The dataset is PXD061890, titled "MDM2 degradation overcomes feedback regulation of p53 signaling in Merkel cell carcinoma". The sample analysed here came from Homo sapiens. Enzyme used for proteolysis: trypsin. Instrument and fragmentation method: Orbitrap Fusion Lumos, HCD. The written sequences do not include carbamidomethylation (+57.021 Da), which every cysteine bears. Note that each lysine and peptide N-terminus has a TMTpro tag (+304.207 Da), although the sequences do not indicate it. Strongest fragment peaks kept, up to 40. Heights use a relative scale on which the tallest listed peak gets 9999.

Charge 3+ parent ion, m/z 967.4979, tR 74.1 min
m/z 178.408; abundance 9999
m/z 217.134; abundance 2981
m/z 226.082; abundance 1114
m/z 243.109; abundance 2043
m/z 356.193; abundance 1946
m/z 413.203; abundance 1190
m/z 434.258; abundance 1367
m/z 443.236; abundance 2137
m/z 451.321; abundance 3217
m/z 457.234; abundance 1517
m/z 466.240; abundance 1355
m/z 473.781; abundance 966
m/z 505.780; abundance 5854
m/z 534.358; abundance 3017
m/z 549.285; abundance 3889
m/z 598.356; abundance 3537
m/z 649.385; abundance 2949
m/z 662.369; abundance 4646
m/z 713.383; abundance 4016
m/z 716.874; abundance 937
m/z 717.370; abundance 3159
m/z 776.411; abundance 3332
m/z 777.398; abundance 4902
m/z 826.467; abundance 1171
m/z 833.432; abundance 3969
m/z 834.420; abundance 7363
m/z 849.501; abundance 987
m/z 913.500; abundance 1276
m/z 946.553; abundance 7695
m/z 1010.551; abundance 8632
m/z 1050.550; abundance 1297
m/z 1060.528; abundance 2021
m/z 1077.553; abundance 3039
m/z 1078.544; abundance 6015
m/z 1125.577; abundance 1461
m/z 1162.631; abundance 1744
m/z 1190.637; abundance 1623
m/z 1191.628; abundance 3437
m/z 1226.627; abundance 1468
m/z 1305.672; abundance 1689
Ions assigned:
* 451.321 = y1+
* 598.356 = y2+
* 713.383 = y3+
* 826.467 = y4+
* 913.500 = y5+
* 1010.551 = y6+
* 505.780 = y6++
* 1125.577 = y7+
* 1226.627 = y8+
* 434.258 = b1+
* 549.285 = b2+
* 662.369 = b3+
* 776.411 = b4+
* 833.432 = b5+
* 1077.553 = b7+
* 1190.637 = b8+
* 534.358 = y2-CH4SO+
* 649.385 = y3-CH4SO+
* 849.501 = y5-CH4SO+
* 946.553 = y6-CH4SO+
* 473.781 = y6-CH4SO++
* 1162.631 = y8-CH4SO+
* 1060.528 = b7-NH3+
* 243.109 = internal NQ
* 356.193 = internal LNQ
* 413.203 = internal DPSL
Peptide: EDLNGPFLNQLETDPSLDM(+15.99)K (99%)
Molecular formula: C114[13C]14H204N26[15N]4O43S | Bonds covered: 15 of 19 | Protein match: Serine/arginine repetitive matrix protein 2 (SRRM2, Q9UQ35) | Observed mass: 2899.472 Da | Residues whose order the peaks leave open: P6-F7, N9-E12